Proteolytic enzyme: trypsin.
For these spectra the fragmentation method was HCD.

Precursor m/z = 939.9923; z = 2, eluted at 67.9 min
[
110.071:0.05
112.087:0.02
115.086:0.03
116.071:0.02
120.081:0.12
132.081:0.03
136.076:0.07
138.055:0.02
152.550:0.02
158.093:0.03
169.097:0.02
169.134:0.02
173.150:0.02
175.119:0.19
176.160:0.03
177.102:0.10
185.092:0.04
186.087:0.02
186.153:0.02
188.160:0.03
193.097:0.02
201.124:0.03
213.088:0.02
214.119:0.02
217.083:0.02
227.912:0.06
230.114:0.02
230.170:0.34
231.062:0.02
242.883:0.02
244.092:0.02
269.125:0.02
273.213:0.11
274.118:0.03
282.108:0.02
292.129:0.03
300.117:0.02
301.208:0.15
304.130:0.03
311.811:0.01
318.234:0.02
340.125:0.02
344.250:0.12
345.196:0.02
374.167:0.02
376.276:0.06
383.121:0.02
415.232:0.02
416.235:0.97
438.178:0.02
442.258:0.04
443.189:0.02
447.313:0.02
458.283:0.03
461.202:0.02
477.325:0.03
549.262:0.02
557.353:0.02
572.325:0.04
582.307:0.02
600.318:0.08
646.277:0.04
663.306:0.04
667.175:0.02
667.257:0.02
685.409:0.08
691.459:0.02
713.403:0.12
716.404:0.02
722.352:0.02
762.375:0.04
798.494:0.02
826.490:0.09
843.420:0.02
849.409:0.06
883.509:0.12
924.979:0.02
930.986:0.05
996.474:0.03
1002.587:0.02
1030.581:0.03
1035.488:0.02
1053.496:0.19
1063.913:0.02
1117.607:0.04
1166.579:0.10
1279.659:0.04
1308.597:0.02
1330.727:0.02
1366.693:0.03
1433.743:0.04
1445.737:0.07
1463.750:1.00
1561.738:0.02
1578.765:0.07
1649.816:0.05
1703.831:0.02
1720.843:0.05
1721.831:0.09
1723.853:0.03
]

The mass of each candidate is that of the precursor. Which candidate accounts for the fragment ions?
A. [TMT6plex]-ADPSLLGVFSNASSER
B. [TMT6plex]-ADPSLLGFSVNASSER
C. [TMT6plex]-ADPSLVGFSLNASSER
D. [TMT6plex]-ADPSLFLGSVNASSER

Candidate B: [TMT6plex]-ADPSLLGFSVNASSER. Count of matched b and y ions: 17 for A, 21 for B, 13 for C and 17 for D.

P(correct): 99%
Peak annotations:
112.09  immonium R-17
120.08  immonium F
158.09  y1-17
175.12  y1
185.09  PS internal
186.09  NA internal
201.12  SL internal
213.09  DP internal
214.12  VN internal
217.08  SE internal
230.17  whole tag
273.21  a1
274.12  GFS-18 internal
282.11  DPS-18 internal
292.13  GFS internal
300.12  DPS internal
301.21  b1
374.17  y3-17
416.24  b2
461.20  y4-17
549.26  y5
572.33  a4
582.31  b4-18
600.32  b4
646.28  y6-17
663.31  y6
685.41  a5
713.40  b5
762.38  y7
798.49  a6
826.49  b6
849.41  y8
883.51  b7
930.99  prec-18^2
996.47  y9
1002.59  a8
1030.58  b8
1035.49  y10-18
1053.50  y10
1117.61  b9
1166.58  y11
1279.66  y12
1330.73  b11
1366.69  y13
1445.74  y14-18
1463.75  y14
1561.74  y15-17
1578.77  y15